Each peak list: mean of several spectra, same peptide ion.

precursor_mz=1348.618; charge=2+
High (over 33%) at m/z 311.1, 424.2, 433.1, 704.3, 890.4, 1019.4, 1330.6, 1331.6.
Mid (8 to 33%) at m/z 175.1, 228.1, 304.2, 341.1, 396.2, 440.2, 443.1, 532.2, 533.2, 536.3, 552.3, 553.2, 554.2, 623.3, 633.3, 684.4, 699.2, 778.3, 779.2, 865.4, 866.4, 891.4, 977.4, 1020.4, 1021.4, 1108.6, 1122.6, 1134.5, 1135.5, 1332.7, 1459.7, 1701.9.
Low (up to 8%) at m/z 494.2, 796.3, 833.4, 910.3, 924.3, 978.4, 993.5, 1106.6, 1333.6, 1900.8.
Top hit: DQPVNIQ[Deamidated]AQNQEPVDEGEATVEER
Match confidence: leaning, 80%
Lower-ranked matches: DQPVNIQAQ[Deamidated]NQEPVDEGEATVEER, doubtful, 10%
Marked peaks (first sequence):
175.1  y1
304.2  y2
341.1  b3
433.1  y3
440.2  b4
532.2  y4
533.2  y4 isotope
536.3  b5-H2O
554.2  b5
633.3  y5
704.3  y6
778.3  b7-H2O
779.2  b7-NH3
796.3  b7
833.4  y7
890.4  y8
891.4  y8 isotope
977.4  b9-H2O
1019.4  y9
1020.4  y9 isotope
1134.5  y10
1135.5  y10 isotope
1330.6  y12
1331.6  y12 isotope
1459.7  y13
1701.9  y15
1900.8  y17

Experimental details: The sample was prepared from Zea mays. Fragmentation was done with HCD. Low-resolution MS/MS; allow 0.5 m/z on fragment masses.